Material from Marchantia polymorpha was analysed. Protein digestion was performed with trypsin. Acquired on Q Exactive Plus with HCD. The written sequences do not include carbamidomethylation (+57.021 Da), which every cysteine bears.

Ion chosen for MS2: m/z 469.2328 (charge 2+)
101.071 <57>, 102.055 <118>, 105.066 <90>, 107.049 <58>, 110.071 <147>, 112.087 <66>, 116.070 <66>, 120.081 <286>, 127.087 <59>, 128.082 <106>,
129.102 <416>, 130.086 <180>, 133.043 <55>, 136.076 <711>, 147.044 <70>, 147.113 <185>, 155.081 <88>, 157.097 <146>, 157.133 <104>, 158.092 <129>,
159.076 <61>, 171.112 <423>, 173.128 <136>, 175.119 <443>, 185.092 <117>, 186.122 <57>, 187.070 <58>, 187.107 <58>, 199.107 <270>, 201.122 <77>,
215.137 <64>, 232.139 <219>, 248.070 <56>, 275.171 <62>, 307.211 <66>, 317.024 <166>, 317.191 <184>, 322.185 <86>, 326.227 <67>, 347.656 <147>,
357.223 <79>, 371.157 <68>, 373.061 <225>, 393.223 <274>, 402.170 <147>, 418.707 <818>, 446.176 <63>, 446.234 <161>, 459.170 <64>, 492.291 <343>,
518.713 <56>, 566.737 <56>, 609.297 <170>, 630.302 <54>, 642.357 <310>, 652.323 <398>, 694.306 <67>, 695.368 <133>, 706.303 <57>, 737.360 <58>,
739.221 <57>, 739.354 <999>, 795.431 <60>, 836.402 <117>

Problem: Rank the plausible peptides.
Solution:
* TPSCVAFR [0.99]

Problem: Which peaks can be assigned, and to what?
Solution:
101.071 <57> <?>, 102.055 <118> <?>, 105.066 <90> <?>, 107.049 <58> <?>, 110.071 <147> <?>, 112.087 <66> <imm(R-17)>, 116.070 <66> <?>, 120.081 <286> <imm(F)>, 127.087 <59> <?>, 128.082 <106> <?>,
129.102 <416> <?>, 130.086 <180> <?>, 133.043 <55> <imm(C(cam))>, 136.076 <711> <?>, 147.044 <70> <?>, 147.113 <185> <?>, 155.081 <88> <?>, 157.097 <146> <internal PS-28>, 157.133 <104> <?>, 158.092 <129> <y(1)-17>,
159.076 <61> <?>, 171.112 <423> <a(2)>, 173.128 <136> <?>, 175.119 <443> <y(1)>, 185.092 <117> <internal PS>, 186.122 <57> <?>, 187.070 <58> <?>, 187.107 <58> <?>, 199.107 <270> <b(2)>, 201.122 <77> <?>,
215.137 <64> <?>, 232.139 <219> <?>, 248.070 <56> <internal SC>, 275.171 <62> <?>, 307.211 <66> <?>, 317.024 <166> <?>, 317.191 <184> <?>, 322.185 <86> <y(2)>, 326.227 <67> <?>, 347.656 <147> <?>,
357.223 <79> <?>, 371.157 <68> <?>, 373.061 <225> <?>, 393.223 <274> <y(3)>, 402.170 <147> <?>, 418.707 <818> <y(7)^2+>, 446.176 <63> <?>, 446.234 <161> <?>, 459.170 <64> <?>, 492.291 <343> <y(4)>,
518.713 <56> <?>, 566.737 <56> <?>, 609.297 <170> <?>, 630.302 <54> <?>, 642.357 <310> <?>, 652.323 <398> <y(5)>, 694.306 <67> <?>, 695.368 <133> <?>, 706.303 <57> <?>, 737.360 <58> <?>,
739.221 <57> <?>, 739.354 <999> <y(6)>, 795.431 <60> <?>, 836.402 <117> <y(7)>

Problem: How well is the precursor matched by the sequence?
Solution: Calculation gives m/z 469.2316, hence an error of +2.5 ppm.